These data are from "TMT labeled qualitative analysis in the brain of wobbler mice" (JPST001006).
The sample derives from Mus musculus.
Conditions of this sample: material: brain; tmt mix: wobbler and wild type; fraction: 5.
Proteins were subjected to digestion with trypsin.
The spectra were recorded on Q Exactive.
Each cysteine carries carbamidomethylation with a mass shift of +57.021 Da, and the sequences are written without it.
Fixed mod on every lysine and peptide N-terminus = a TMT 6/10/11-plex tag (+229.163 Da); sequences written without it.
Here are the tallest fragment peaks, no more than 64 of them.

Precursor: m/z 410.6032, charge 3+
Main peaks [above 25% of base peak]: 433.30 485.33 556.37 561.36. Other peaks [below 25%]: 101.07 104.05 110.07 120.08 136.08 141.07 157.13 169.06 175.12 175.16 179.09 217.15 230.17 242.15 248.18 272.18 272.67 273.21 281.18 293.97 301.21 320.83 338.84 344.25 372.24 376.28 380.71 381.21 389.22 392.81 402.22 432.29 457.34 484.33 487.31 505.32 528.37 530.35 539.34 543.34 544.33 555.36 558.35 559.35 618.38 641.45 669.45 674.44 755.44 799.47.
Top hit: AALAIQGK (99%)
PTMs: only the fixed ones; Elemental formula: C50[13C]8H102N12[15N]2O14; Error: -2.5 ppm; Explained intensity: 79%; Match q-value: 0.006; Protein: Purkinje cell protein 4-like protein 1 (Pcp4l1, Q6W8Q3); Species: Mus musculus; Residues whose order the peaks leave open: none
Peaks accounted for: 376.28 [y_1]; 433.30 [y_2]; 217.15 [y_2++]; 561.36 [y_3]; 281.18 [y_3++]; 674.44 [y_4]; 301.21 [b_1]; 372.24 [b_2]; 485.33 [b_3]; 556.37 [b_4]; 669.45 [b_5]; 543.34 [y_3-H2O]; 544.33 [y_3-NH3]; 272.67 [y_3-NH3++]; 273.21 [a_1]; 344.25 [a_2]; 457.34 [a_3]; 528.37 [a_4]; 641.45 [a_5]; 242.15 [IQ internal]; 101.07 [Imm-Q]; 230.17 [tag ion]